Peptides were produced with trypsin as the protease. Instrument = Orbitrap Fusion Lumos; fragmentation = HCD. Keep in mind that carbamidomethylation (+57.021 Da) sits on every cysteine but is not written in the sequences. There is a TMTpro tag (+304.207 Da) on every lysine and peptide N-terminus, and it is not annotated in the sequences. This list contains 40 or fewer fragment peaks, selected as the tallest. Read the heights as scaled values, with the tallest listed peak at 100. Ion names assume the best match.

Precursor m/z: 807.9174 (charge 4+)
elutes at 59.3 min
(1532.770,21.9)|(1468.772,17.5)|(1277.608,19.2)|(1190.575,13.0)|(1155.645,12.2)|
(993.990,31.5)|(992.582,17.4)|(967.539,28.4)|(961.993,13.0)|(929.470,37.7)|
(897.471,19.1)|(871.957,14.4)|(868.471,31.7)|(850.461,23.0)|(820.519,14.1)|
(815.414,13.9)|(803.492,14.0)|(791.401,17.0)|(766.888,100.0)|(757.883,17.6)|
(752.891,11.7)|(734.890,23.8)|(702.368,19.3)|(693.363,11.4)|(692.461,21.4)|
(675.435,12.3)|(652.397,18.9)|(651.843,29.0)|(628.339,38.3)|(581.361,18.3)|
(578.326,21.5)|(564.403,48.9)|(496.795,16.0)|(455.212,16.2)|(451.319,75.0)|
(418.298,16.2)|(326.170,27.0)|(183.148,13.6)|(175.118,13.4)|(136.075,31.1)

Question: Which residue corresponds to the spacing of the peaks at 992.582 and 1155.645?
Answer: gap=163.063; residue=tyrosine (Y); residue mass=163.063

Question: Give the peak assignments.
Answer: y1 451.319 | y2 564.403 | y3 692.461 | y4 820.519 | b6 992.582 | b6²⁺ 496.795 | b7 1155.645 | b7²⁺ 578.326 | b8²⁺ 651.843 | b9²⁺ 702.368 | b10 1532.770 | b10²⁺ 766.888 | b11²⁺ 815.414 | b12²⁺ 871.957 | b13²⁺ 929.470 | b14²⁺ 993.990 | y3-NH3 675.435 | y4-NH3 803.492 | b9-H2O²⁺ 693.363 | b10-CH4SO 1468.772 | b10-H2O²⁺ 757.883 | int PID 326.170 | int EPID 455.212 | immonium Y 136.075

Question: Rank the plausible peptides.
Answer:
1) RGFEVVYM[Oxidation]TEPIDEYCVQQLK, 99%

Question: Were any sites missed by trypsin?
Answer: 1 left uncut: after R1.